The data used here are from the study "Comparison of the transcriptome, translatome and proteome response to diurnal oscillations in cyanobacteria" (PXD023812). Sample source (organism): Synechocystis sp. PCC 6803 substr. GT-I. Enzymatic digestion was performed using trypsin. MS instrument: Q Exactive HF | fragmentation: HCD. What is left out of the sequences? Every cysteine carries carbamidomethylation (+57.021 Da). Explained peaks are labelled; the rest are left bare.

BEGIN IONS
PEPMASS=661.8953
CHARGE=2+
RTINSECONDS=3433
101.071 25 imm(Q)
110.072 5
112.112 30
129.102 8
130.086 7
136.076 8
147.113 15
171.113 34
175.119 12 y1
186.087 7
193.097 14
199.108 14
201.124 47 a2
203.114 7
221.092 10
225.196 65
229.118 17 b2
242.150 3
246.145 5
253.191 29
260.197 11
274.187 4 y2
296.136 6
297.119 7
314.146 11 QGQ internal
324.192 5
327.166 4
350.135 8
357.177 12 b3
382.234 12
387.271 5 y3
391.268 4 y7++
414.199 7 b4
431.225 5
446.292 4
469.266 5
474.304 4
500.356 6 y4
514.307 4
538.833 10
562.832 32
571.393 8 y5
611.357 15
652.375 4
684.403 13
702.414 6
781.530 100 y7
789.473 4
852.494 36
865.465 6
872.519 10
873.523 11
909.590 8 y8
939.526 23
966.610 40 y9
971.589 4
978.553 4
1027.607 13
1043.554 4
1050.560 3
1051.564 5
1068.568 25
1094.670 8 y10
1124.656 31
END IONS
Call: DIQGQPLALLVR [near certain, 99%]
Molecular formula: C59H103N17O17 | Theoretical neutral mass: 1321.7718 Da | Precursor error: +3.2 ppm | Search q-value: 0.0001 | Measured neutral mass: 1321.776 Da
Probably mixed in: GYEVGILDSLVR (2+), giving b2 221.092, b3 350.135, y4 474.304, y6 702.414, y8 872.519, y9 971.589